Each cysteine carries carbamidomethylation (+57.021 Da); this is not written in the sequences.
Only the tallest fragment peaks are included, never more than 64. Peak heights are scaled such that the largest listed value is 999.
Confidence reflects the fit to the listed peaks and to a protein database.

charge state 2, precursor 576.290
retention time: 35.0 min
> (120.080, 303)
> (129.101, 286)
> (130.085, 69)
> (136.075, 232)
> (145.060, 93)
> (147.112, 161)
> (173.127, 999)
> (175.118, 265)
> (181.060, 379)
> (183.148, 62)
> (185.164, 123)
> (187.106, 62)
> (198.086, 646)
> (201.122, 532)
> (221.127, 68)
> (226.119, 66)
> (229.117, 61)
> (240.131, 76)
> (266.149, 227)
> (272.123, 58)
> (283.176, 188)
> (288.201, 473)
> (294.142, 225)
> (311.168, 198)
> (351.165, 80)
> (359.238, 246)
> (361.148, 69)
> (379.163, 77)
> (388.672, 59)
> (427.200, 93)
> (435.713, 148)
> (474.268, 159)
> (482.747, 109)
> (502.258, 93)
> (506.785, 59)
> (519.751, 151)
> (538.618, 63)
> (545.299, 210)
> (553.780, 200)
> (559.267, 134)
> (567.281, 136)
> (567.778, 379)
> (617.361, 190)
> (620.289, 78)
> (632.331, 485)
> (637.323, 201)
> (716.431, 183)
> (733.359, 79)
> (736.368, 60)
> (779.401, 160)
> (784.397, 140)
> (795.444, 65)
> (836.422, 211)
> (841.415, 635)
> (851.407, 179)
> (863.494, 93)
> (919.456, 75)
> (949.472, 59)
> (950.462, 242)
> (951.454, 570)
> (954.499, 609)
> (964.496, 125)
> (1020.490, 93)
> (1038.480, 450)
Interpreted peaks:
175.12: y1
288.20: y2
474.27: y4
545.30: y5
632.33: y6
779.40: y7
836.42: y8
951.45: y9
1038.48: y10
519.75: y10²⁺
201.12: b2
173.13: a2
567.28: precursor-H2O²⁺
567.78: precursor-NH3²⁺
229.12: int. DL
120.08: immonium F
Candidate sequences:
  LSDGFSAADLR, probability 99%
Elemental formula: C49H78N14O18; Matched intensity: 42%; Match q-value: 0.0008; Taxon: Caenorhabditis elegans

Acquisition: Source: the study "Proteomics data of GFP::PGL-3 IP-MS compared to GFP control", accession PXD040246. The sample was sourced from Caenorhabditis elegans. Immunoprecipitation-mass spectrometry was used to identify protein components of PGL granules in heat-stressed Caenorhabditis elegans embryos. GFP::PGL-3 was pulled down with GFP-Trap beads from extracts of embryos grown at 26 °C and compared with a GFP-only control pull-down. Sample details: material: embryos; treatment: heat stress (26 °C); extract: GFP-Trap immunoprecipitation. Digestion of the proteins employed trypsin. Fragmentation: HCD; instrument: Orbitrap Exploris 480.